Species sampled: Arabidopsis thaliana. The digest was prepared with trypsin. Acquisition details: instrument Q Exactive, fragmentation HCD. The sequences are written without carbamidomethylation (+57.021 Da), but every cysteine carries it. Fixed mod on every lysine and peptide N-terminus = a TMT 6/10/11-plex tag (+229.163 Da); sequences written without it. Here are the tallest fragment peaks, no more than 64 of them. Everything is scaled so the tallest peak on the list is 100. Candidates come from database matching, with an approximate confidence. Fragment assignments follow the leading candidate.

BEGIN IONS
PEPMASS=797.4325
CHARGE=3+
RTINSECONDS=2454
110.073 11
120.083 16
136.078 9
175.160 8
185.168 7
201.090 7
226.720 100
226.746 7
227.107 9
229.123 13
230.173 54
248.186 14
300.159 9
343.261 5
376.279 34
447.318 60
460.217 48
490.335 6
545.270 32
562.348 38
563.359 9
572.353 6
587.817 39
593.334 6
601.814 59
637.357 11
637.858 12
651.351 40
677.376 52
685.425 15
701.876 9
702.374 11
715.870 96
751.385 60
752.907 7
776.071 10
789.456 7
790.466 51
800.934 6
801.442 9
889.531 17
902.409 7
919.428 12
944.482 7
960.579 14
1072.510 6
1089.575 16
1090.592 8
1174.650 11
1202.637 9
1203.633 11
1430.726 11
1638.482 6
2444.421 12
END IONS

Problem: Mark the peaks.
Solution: 376.279 (y1); 447.318 (y2); 562.348 (y3); 677.376 (y4); 790.466 (y5); 889.531 (y6); 960.579 (y7); 919.428 (b5); 460.217 (b5++); 545.270 (b7++); 1202.637 (b8); 601.814 (b8++); 651.351 (b9++); 1430.726 (b10); 715.870 (b10++); 751.385 (b11++); 800.934 (b12++); 902.409 (b5-NH3); 1072.510 (b7-NH3); 201.090 (internal EA); 229.123 (internal DL); 300.159 (internal VEA); 230.173 (whole tag); 563.359 (y3 isotope); 801.442 (b12++ isotope); 1203.633 (b8 isotope)

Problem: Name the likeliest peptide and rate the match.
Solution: CREEDLGLVEAVLDDAK
Certainty: high, 99%

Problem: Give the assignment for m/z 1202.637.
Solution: Peak m/z 1202.637 -> b8: the first 8 residues (CREEDLGL), charge 1+.